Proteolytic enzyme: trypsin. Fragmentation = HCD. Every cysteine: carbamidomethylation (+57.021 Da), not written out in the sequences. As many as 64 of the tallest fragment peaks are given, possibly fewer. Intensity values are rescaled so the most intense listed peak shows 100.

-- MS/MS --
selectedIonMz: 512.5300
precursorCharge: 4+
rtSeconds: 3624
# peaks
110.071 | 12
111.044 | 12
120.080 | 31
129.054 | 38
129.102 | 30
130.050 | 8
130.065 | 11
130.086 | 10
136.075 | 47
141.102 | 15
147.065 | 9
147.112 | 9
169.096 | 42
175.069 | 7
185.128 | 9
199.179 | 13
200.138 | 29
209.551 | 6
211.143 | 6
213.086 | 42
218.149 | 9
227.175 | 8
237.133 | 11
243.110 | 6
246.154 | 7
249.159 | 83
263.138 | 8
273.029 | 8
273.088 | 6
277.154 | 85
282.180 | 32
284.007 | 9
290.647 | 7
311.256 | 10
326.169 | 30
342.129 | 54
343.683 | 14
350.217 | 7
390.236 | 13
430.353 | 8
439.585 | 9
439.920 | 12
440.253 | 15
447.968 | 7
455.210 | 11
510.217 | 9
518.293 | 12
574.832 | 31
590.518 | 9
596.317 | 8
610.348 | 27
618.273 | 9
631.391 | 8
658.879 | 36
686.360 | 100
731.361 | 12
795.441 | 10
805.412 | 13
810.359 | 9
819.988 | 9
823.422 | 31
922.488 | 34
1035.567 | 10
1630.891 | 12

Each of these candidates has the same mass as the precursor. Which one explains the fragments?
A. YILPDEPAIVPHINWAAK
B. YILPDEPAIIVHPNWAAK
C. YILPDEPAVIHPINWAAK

B, that is, YILPDEPAIIVHPNWAAK. Ion types: b and y; matched: 11 for A, 15 for B and 9 for C.

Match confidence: 0.99
Peak identities: 110.071 is imm(H); 129.102 is y1-H2O; 130.086 is y1-NH3; 136.075 is imm(Y); 141.102 is int. PA-CO; 147.112 is y1; 169.096 is int. PA; 185.128 is int. AI; 199.179 is int. IL-CO; 200.138 is y2-H2O; 211.143 is int. LP; 213.086 is int. PD; 218.149 is y2; 227.175 is int. IL; 237.133 is int. VH; 249.159 is a2; 277.154 is b2; 282.180 is int. PAI; 326.169 is int. LPD; 342.129 is int. PDE; 343.683 is y6++; 350.217 is int. IVH; 390.236 is b3; 439.585 is y12+++; 439.920 is y12+++ isotope; 440.253 is y12+++ 2nd isotope; 455.210 is int. LPDE; 510.217 is int. PDEPA; 518.293 is y9++; 574.832 is y10++; 610.348 is y11++; 631.391 is int. PAIIVH; 658.879 is y12++; 686.360 is y6; 731.361 is b6; 823.422 is y7; 922.488 is y8; 1035.567 is y9